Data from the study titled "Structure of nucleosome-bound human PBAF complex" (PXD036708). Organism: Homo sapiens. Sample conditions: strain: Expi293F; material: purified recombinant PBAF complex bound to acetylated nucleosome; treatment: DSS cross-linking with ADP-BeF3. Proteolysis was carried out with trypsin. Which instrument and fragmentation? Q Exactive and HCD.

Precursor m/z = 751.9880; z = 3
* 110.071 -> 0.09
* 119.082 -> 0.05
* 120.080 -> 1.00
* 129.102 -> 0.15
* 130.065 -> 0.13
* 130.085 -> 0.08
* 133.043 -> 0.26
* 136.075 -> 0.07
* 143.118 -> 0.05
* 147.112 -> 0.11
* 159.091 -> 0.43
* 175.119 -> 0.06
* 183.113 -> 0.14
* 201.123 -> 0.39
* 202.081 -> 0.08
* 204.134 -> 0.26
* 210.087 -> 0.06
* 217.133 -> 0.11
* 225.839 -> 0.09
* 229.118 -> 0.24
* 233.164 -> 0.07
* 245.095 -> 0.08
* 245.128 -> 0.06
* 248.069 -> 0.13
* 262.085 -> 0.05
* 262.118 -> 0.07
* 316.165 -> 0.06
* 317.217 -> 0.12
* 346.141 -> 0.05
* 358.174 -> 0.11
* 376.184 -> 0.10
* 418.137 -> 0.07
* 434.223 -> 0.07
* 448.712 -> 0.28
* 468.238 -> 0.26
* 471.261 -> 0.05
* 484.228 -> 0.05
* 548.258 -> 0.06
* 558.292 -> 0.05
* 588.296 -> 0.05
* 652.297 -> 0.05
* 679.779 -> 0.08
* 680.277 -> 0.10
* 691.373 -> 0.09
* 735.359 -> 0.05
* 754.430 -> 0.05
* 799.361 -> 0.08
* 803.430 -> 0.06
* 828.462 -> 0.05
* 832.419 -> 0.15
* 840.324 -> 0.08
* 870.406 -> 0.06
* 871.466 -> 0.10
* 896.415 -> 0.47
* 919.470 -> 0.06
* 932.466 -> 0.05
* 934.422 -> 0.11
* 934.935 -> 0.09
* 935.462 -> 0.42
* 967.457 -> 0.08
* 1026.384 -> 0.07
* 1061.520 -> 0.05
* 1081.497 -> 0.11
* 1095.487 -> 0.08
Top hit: SC(+57.02)STFEQWFNAPFAM(+15.99)TGEK - 98%
Theoretical neutral mass: 2252.9507 Da; Error: -3.8 ppm; Intensity explained: 46%; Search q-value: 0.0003; Species: Homo sapiens; Residues whose order the peaks leave open: S1-C2, S3-Q7, A14-M15, T16-E18
Peak annotations:
F immonium: 120.080
y1-H2O: 129.102
y1-NH3: 130.085
C(cam) immonium: 133.043
y1: 147.112
W immonium: 159.091
b2: 248.069
int(APF): 316.165
b4-H2O: 418.137
y4: 434.223
y8^2: 448.712
y9^2: 484.228
y6-CH4SO: 588.296
y6: 652.297
y7: 799.361
y8-CH4SO: 832.419
b7: 840.324
y8: 896.415
y9: 967.457
b8: 1026.384
y10: 1081.497